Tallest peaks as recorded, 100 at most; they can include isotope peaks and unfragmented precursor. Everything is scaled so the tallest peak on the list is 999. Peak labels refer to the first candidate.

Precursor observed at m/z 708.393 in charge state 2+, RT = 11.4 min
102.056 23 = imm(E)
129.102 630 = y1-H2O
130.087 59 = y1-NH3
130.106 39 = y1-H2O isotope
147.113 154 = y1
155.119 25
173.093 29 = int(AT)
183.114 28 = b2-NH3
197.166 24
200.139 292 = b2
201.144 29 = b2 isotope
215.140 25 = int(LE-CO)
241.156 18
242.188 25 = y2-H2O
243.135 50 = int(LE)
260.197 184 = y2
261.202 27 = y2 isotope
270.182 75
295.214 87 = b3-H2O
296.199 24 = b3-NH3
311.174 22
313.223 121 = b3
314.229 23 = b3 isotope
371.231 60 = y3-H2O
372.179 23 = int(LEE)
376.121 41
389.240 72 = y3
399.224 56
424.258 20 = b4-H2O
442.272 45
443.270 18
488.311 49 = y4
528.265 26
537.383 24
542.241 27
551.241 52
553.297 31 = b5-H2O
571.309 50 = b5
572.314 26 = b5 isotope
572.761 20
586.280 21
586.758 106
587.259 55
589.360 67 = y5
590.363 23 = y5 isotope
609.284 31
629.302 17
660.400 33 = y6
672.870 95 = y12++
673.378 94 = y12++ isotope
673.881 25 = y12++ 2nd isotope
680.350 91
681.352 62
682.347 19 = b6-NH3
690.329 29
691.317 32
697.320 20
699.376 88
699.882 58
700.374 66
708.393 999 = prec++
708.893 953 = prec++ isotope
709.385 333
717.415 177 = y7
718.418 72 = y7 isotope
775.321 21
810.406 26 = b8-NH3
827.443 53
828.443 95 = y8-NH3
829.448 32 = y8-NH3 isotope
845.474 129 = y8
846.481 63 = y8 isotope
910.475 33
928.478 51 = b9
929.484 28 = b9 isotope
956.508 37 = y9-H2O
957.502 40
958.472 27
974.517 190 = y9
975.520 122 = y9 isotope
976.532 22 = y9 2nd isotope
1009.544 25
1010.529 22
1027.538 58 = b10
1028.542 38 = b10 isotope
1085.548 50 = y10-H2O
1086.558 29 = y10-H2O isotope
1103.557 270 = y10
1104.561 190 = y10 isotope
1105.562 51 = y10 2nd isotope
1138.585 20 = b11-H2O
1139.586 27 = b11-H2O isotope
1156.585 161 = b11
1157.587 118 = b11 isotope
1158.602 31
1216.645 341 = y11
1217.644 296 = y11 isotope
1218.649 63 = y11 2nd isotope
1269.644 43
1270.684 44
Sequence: AKLEEQGATVEIK - confident
Modifications: none
Molecular formula: C61H106N16O22
Theoretical neutral mass: 1414.7668 Da
Share of listed intensity explained: 80%

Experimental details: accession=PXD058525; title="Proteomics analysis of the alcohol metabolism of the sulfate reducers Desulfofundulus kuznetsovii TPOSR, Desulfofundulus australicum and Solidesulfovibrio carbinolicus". Proteins were cut into peptides with trypsin. Acquisition details: instrument Orbitrap Exploris 480, fragmentation HCD.